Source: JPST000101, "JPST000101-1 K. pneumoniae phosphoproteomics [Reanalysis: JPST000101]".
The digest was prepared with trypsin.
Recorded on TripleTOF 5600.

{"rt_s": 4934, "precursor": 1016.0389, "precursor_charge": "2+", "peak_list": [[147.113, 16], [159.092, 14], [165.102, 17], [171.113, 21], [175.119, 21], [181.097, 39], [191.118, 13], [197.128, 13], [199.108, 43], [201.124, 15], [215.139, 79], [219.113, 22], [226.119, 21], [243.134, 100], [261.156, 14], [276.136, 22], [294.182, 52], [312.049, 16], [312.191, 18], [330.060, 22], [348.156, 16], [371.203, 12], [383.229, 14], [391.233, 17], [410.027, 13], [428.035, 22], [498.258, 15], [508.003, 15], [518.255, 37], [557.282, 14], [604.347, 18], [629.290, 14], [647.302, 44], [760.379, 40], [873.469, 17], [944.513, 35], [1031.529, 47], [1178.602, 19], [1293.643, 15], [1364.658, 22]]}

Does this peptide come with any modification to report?
No modifications to list.

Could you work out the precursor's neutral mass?
Mass (neutral) 2030.063 Da, computed as (m/z − 1.00728) × 2.

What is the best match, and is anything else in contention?
LELPTLADFSALLEEQNK, probability 0.99

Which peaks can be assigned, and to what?
y1 at 147.113, internal-PT-CO at 171.113, internal-PT-H2O at 181.097, internal-PT at 199.108, a2 at 215.139, b2 at 243.134, y2 at 261.156, internal-LPT-H2O at 294.182, internal-LPT at 312.191, y3-H2O at 371.203, internal-PTLA at 383.229, internal-PTLAD at 498.258, y4 at 518.255, y5-H2O at 629.290, y5 at 647.302, y6 at 760.379, y7 at 873.469, y8 at 944.513, y9 at 1031.529, y10 at 1178.602, y11 at 1293.643, y12 at 1364.658

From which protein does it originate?
Pyruvate dehydrogenase E1 component (aceE, A0A332TXF8), residues 474 to 491 (other genes whose proteins hold it: 3).